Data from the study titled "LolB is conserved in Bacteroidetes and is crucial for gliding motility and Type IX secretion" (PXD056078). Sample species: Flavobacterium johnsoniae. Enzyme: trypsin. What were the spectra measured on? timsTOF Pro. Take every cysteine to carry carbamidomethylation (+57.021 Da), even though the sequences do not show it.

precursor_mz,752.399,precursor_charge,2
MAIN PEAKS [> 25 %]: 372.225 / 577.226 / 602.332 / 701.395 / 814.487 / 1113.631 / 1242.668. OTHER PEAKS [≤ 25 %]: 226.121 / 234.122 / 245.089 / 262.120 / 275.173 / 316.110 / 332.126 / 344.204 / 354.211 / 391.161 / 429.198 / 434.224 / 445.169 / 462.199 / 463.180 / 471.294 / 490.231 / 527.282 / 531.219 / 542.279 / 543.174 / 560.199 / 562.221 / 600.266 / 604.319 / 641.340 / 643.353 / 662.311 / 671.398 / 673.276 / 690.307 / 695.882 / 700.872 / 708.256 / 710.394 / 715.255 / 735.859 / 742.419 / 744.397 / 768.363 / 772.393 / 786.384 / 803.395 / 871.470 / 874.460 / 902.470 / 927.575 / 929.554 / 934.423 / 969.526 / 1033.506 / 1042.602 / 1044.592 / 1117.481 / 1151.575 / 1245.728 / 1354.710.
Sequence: NFEADILVMVPQK (confidence 99%)
Mods: none; Formula: C68H110N16O20S; Calculated monoisotopic mass: 1502.7803 Da; Share of listed intensity explained: 76%; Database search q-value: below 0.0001; Protein: Nucleotide-binding universal stress protein, UspA family (SAMN05444388_104354, A0A1M5MY90); Protein positions: 235-247; Precursor neutral mass: 1502.783 Da; Stretches of unproven order: N1-F2, Q12-K13
What each peak is: 372.225 -> y3, 701.395 -> y6, 814.487 -> y7, 1113.631 -> y10, 1242.668 -> y11, 577.226 -> b5, 602.332 -> y5, 690.307 -> b6, 391.161 -> b3, 471.294 -> y4, 1042.602 -> y9, 560.199 -> b5-NH3, 927.575 -> y8, 803.395 -> b7, 234.122 -> a2, 245.089 -> b2-NH3, 462.199 -> b4, 662.311 -> a6, 262.120 -> b2, 429.198 -> int(EADI), 902.470 -> b8, 673.276 -> b6-NH3, 1033.506 -> b9, 445.169 -> b4-NH3, 275.173 -> y2, 463.180 -> int(FEAD), 226.121 -> int(PQ)